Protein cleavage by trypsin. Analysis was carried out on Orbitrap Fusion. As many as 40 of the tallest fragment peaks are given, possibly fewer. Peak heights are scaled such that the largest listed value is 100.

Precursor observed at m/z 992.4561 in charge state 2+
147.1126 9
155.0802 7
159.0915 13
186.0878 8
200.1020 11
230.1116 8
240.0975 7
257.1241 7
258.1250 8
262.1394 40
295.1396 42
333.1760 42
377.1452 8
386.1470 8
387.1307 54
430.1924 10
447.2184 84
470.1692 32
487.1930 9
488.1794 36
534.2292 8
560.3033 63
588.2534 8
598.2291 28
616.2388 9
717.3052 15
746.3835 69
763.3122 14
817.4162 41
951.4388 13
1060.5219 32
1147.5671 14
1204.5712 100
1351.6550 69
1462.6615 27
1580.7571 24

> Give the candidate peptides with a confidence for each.
QAGM[Oxidation]TQFGSGWAWLNADK
Conf.: 99%

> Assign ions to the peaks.
| m/z | ion |
|---|---|
| 147.11 | y1 |
| 159.09 | imm. W |
| 186.09 | internal NA |
| 200.10 | b2 |
| 230.11 | internal TQ |
| 240.10 | b3-NH3 |
| 257.12 | b3 |
| 258.13 | internal WA |
| 262.14 | y2 |
| 333.18 | y3 |
| 377.15 | internal M[Oxidation]TQ |
| 386.15 | b4-H2O |
| 387.13 | b4-NH3 |
| 430.19 | y4-NH3 |
| 447.22 | y4 |
| 487.19 | b5-H2O |
| 488.18 | b5-NH3 |
| 560.30 | y5 |
| 616.24 | b6-NH3 |
| 746.38 | y6 |
| 763.31 | b7-NH3 |
| 817.42 | y7 |
| 1060.52 | y9 |
| 1204.57 | y11 |
| 1351.66 | y12 |
| 1462.66 | y13-NH3 |
| 1580.76 | y14 |

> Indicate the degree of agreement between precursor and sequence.
The theoretical value, m/z 992.4545, yields a relative error of +1.6 ppm.

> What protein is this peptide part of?
Superoxide dismutase (Q42683), residues 150 to 167 (other genes whose proteins hold it: 1).

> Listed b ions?
b2 and b3.